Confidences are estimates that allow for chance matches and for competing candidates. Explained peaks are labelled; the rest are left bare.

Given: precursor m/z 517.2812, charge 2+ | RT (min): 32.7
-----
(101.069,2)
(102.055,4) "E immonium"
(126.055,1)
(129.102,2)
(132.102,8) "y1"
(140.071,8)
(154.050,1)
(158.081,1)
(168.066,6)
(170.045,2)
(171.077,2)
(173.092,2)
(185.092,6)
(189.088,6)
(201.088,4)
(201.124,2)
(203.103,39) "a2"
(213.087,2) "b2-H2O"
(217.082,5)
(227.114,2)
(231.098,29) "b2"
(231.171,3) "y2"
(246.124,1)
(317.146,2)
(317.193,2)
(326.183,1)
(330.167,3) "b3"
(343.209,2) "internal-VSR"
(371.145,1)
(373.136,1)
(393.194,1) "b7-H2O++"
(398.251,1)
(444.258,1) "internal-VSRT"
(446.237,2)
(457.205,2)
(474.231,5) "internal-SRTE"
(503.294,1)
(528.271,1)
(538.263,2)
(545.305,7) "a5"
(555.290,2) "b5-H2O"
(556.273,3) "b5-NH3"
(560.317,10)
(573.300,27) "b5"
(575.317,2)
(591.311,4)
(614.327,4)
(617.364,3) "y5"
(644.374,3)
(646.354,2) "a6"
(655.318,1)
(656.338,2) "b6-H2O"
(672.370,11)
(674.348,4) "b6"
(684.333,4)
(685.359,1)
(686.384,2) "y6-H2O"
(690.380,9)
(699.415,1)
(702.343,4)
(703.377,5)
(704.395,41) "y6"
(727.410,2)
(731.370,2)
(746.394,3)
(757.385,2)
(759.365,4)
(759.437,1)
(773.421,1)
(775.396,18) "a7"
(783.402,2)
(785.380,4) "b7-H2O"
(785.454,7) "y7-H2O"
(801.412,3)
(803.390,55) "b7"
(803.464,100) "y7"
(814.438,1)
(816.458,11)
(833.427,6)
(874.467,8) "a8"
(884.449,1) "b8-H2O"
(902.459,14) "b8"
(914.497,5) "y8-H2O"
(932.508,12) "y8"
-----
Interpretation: TEVSRTEVI (high, 99%)
PTMs: none
Explained intensity: 71%
From protein: Mucin-16 (MUC16, Q8WXI7)
Protein's organism: Homo sapiens
Measured neutral mass: 1032.548 Da
Order not shown by the fragments: none
Probable co-eluting peptide: AESWGTGRAV, charge 2, m/z 517.26; its peaks: 201.088 is b2; 503.294 is y5; 560.317 is y6; 746.394 is y7; 833.427 is y8

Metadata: Sample from Homo sapiens. The peptides went into the measurement without being digested by a protease. Measured on Orbitrap Fusion.